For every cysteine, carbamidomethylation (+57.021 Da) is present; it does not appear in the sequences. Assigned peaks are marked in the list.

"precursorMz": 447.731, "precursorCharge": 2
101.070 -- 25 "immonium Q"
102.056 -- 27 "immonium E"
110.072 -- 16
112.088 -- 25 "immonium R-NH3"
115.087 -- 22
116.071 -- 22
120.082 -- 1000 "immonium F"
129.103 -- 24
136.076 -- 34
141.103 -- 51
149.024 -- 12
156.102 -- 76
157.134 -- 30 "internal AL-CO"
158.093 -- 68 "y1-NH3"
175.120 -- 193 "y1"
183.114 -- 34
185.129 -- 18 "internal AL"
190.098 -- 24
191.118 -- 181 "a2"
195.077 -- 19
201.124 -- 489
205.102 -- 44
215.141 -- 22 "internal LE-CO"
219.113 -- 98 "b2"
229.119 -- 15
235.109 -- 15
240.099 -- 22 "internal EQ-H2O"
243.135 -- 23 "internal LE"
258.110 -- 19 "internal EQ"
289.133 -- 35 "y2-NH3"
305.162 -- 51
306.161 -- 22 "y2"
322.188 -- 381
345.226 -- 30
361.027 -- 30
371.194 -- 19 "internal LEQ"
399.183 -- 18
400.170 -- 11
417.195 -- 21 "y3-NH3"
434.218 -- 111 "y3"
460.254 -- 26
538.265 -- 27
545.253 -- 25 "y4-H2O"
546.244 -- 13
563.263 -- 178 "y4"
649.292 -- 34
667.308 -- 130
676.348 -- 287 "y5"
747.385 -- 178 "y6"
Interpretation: FALEQMR, probability 0.99
PTMs: none
Elemental formula: C39H63N11O11S
Theoretical neutral mass: 893.4429 Da
Matched intensity: 61%
Cleavages seen: 6 of 6
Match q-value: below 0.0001
Neutral mass: 893.447 Da
Order not shown by the fragments: none

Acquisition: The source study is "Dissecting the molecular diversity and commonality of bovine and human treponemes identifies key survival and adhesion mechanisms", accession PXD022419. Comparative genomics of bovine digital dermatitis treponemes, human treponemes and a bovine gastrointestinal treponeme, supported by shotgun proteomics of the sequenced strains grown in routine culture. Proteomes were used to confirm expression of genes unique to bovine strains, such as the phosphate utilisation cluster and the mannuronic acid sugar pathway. The sample: material: cell pellet. Digest: trypsin. The mass spectrometer used for acquisition was Q Exactive.